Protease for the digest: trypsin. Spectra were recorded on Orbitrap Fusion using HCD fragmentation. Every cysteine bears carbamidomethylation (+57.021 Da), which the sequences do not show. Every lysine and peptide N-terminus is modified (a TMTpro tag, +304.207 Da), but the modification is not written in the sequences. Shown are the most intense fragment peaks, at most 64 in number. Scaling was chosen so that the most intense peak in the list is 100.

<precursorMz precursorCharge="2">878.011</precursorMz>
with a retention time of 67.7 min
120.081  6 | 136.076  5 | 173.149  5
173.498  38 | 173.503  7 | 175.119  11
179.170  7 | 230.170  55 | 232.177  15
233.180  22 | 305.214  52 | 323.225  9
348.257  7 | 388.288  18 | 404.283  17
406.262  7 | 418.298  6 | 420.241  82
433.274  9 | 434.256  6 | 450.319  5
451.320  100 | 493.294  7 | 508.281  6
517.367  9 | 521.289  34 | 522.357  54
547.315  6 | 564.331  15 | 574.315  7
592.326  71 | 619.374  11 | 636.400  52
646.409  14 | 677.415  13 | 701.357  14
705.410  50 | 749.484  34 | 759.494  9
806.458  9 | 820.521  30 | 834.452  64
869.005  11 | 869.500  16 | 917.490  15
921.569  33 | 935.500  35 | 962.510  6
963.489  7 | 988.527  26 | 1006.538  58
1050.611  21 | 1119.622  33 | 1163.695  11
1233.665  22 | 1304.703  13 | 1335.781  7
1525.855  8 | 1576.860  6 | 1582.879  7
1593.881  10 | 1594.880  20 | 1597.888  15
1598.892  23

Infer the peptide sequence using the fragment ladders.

The 2+ precursor ion, m/z 878.011, has neutral mass 1754.007 Da.

In the y series, reading runs from the C-terminus and begins at water plus a proton (19.018):
y1 451.320: +432.302 = K(+304.21)
y2 522.357: +71.037 = A
y3 636.400: +114.043 = N
y4 749.484: +113.084 = L/I
y5 820.521: +71.037 = A
y6 921.569: +101.048 = T
y7 1050.611: +129.042 = E
y8 1163.695: +113.084 = L/I
y10 1335.781: +172.086 = a gap that could be A + T
Mass difference, last y ion to MH+: 419.23 = D with the terminal +304.21

The b ions, taken from the N-terminus, build up from a proton (1.007):
b1 420.241: +419.234 = D with the terminal +304.21
b2 521.289: +101.048 = T
b3 592.326: +71.037 = A
b4 705.410: +113.084 = L/I
b5 834.452: +129.042 = E
b6 935.500: +101.048 = T
b7 1006.538: +71.038 = A
b8 1119.622: +113.084 = L/I
b9 1233.665: +114.043 = N
b10 1304.703: +71.038 = A
From: last b ion; to: whole peptide (MH+ - H2O); difference: 432.30 = K(+304.21)

Peptide: DTALETALNAK | calculated mass: 1754.007 Da. The mass differences alone cannot distinguish L from I.

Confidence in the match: confident
Assignments: 451.320 (y1+), 522.357 (y2+), 636.400 (y3+), 749.484 (y4+), 820.521 (y5+), 921.569 (y6+), 1050.611 (y7+), 1163.695 (y8+), 1335.781 (y10+), 420.241 (b1+), 521.289 (b2+), 592.326 (b3+), 705.410 (b4+), 834.452 (b5+), 935.500 (b6+), 1006.538 (b7+), 1119.622 (b8+), 1233.665 (b9+), 1304.703 (b10+), 619.374 (y3-NH3+), 574.315 (b3-H2O+), 917.490 (b6-H2O+), 988.527 (b7-H2O+), 493.294 (a2+), 564.331 (a3+), 677.415 (a4+), 806.458 (a5+), 869.005 (parent-H2O++), 869.500 (parent-NH3++), 305.214 (tag ion)